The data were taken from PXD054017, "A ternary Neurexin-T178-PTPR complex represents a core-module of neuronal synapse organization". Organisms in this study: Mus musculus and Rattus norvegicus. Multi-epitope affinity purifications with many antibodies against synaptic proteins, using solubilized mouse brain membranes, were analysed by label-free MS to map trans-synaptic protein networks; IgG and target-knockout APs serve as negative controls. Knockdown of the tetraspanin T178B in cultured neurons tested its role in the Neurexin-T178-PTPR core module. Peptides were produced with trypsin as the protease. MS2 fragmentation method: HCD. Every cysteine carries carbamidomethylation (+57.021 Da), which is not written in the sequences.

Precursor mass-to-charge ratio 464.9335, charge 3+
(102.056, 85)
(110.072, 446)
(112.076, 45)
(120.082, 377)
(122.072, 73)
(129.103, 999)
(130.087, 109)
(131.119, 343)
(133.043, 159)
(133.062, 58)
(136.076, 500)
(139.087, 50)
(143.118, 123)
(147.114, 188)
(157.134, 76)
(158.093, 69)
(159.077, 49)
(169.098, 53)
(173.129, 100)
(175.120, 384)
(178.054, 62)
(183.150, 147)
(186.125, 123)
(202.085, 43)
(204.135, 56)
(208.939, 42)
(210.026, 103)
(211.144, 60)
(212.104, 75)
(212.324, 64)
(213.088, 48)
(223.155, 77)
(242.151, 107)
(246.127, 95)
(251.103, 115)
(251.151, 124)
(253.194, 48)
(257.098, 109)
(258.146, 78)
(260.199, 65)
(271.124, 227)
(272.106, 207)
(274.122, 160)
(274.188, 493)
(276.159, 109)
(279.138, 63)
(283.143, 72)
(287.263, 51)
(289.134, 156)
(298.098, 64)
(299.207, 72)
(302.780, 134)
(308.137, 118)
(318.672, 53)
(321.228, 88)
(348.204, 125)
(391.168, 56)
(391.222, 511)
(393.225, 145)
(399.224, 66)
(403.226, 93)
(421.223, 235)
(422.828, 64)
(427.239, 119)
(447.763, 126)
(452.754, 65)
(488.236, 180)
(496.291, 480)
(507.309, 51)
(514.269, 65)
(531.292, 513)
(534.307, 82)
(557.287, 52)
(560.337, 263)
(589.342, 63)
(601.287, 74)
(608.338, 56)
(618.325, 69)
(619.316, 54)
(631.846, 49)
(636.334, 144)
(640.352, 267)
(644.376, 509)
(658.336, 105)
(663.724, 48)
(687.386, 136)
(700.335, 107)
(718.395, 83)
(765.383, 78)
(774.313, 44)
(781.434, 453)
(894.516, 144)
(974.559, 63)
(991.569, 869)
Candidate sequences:
1) ICKPLHIQEVR (confidence 99%)
Molecular formula: C61H105N19O16S
Theoretical neutral mass: 1391.7707 Da
Matched intensity: 49%
Cleavages seen: 10 of 10
Protein: Acyl-CoA thioesterase 9 (Acot9, F7ETS0)
Location: 30-40
Protein's organism: Rattus norvegicus
Order not fixed by the main ion series: none
Peak identities: 175.120 [y1], 274.188 [y2], 403.226 [y3], 531.292 [y4], 644.376 [y5], 781.434 [y6], 391.222 [y6^2], 894.516 [y7], 447.763 [y7^2], 991.569 [y8], 496.291 [y8^2], 560.337 [y9^2], 640.352 [y10^2], 427.239 [y10^3], 274.122 [b2], 158.093 [y1-17], 514.269 [y4-17], 631.846 [y10-17^2], 246.127 [a2], 183.150 [int. PL-28], 211.144 [int. PL], 223.155 [int. LH-28], 242.151 [int. IQ], 251.151 [int. LH], 289.134 [int. CK], 348.204 [int. PLH], 718.395 [int. PLHIQE], 102.056 [immonium E], 110.072 [immonium H], 133.043 [immonium C(cam)]